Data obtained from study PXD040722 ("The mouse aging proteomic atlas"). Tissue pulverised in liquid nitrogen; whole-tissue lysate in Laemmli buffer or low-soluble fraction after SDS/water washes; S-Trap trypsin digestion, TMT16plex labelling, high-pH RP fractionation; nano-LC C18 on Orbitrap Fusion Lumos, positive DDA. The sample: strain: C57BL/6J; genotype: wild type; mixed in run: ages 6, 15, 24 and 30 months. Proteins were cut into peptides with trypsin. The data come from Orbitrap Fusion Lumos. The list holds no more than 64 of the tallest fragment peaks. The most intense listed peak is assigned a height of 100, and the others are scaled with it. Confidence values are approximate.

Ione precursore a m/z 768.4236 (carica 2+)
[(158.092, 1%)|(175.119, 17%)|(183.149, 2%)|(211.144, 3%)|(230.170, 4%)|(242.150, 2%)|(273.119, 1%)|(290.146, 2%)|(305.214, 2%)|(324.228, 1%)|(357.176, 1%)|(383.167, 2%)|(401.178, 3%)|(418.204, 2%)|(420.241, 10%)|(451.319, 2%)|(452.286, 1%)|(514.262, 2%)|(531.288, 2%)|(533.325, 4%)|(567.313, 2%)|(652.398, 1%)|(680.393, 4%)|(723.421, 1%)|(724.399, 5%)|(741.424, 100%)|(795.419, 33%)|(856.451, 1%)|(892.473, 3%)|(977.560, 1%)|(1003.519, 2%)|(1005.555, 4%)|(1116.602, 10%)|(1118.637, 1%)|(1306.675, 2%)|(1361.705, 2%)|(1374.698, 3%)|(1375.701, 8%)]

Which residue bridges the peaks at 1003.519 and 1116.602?
Taking the difference yields 113.083, in agreement with leucine or isoleucine (L/I), residue mass 113.084.

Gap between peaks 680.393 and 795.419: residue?
It works out to 115.026, which fits aspartate (D) (residue mass 115.027).

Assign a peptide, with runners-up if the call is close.
[TMTpro]-DLFDPIIQDR
Probability: 0.99
Alternative assignments: none

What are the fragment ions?
y1 +R 175.119, y2 +D 290.146, y3 +Q 418.204, y4 +I 531.288, y6 +PI 741.424, y7 +D 856.451, y8 +F 1003.519, y9 +L 1116.602, b1 +[TMTpro]-D 420.241, b2 +L 533.325, b3 +F 680.393, b4 +D 795.419, b5 +P 892.473, b6 +I 1005.555, b7 +I 1118.637, y1-NH3 158.092, y2-NH3 273.119, y3-NH3 401.178, y4-NH3 514.262, y6-H2O 723.421, y6-NH3 724.399, a3 652.398, a6 977.560, internal PI-CO 183.149, internal PI 211.144, internal IQ 242.150, internal PII 324.228, internal IQD 357.176, internal PIIQ 452.286, internal PIIQD 567.313, whole tag 305.214

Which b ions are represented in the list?
b1, b2, b3, b4, b5, b6 and b7.

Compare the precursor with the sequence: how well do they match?
Using the theoretical m/z of 768.4231, one obtains an error of +0.7 ppm.

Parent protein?
Creatine kinase M-type (Ckm, P07310), residues 87 to 96.